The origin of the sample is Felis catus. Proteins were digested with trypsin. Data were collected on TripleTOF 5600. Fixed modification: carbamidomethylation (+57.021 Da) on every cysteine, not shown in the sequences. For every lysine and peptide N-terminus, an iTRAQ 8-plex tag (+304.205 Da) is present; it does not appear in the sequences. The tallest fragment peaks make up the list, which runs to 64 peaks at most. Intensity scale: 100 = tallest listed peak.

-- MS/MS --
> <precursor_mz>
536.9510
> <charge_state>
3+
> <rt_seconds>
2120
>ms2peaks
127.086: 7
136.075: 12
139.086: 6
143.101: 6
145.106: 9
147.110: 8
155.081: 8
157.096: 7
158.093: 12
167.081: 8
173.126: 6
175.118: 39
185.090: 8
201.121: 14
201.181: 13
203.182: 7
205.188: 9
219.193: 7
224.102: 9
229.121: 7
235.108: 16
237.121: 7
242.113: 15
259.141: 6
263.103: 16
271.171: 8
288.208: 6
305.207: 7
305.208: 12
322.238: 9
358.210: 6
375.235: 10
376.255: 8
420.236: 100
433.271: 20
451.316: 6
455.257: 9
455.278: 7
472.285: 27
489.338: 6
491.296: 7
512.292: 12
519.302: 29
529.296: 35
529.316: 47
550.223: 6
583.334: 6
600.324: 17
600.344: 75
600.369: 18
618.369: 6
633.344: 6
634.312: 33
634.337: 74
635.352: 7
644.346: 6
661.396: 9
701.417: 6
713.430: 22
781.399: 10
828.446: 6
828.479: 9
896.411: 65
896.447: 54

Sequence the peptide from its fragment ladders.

Precursor m/z 536.9510 at 3+ works out to 1607.831 Da neutral mass.

y ions read from the C-terminal end; the starting point is water plus a proton (19.018):
y1 175.118: +156.100 = R
y2 288.208: +113.090 = L/I
y3 375.235: +87.027 = S
y4 472.285: +97.050 = P
y5 529.316: +57.031 = G
y6 600.344: +71.028 = A
y7 713.430: +113.086 = L/I
y8 828.446: +115.016 = D
Between the last y ion and the whole peptide (MH+): 780.39 = a stretch of undetermined residues

Reading from the N-terminal end, the b series starts at a proton (1.007):
b1 420.236: +419.229 = D with the terminal +304.21
b2 519.302: +99.066 = V
b3 634.337: +115.035 = D
b4 781.399: +147.062 = F

The sequence assigned to this spectrum is DVDFDIAGPSIR, and its computed mass is 1607.846 Da. The masses do not tell L from I, so that choice is not read from the ladders.

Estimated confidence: secure, 99%
Fragment assignments:
y1 175.118
y2 288.208
y3 375.235
y4 472.285
y5 529.316
y6 600.344
y7 713.430
y8 828.446
b1 420.236
b2 519.302
b3 634.337
b4 781.399
b5 896.447
y1-NH3 158.093
y2-NH3 271.171
y3-NH3 358.210
y4-NH3 455.257
y5-NH3 512.292
int GP-CO 127.086
int GP 155.081
int PS-CO 157.096
int PS-H2O 167.081
int SI-CO 173.126
int PS 185.090
int SI 201.121
int GPS-H2O 224.102
int DF-CO 235.108
int GPS 242.113
int DF 263.103